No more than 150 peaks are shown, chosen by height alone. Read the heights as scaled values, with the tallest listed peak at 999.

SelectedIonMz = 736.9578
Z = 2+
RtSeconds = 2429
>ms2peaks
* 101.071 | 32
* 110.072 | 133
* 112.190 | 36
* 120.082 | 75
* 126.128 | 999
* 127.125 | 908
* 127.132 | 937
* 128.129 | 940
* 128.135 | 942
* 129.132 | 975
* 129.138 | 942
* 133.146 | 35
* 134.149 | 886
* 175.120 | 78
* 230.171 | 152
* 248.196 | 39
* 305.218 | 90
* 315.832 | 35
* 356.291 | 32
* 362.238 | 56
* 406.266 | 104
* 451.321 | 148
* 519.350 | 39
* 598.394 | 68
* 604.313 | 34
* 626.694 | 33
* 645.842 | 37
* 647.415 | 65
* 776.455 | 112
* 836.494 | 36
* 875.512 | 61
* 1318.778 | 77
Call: [TMTpro]-TIQEVFK[TMTpro] [0.99]
Formula: C56[13C]14H115N11[15N]4O18; Theoretical neutral mass: 1471.8896 Da; Precursor mass error: +7.8 ppm; Backbone bonds with an ion: 6 of 6; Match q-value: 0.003; Source protein: Germinal-center associated nuclear protein (Mcm3ap, Q9WUU9); Position in protein: 336-342; Residues whose order the peaks leave open: none
Peak labels: Q immonium 101.071; F immonium 120.082; reporter ion 126.128; reporter ion 127.125; reporter ion 127.132; reporter ion 128.129; reporter ion 128.135; reporter ion 129.132; reporter ion 129.138; reporter ion 133.146; reporter ion 134.149; cleaved tag 305.218; b1 406.266; y1 451.321; b2 519.350; y2 598.394; b3 647.415; b4 776.455

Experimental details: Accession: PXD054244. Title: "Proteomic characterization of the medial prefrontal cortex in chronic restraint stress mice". Organism(s): Mus musculus. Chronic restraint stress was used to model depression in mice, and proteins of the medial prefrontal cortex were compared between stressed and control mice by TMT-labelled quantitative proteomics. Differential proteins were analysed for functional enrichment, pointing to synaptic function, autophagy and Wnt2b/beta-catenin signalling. Recorded for this sample: material: medial prefrontal cortex. Proteins were subjected to digestion with trypsin. Run on Orbitrap Fusion Lumos.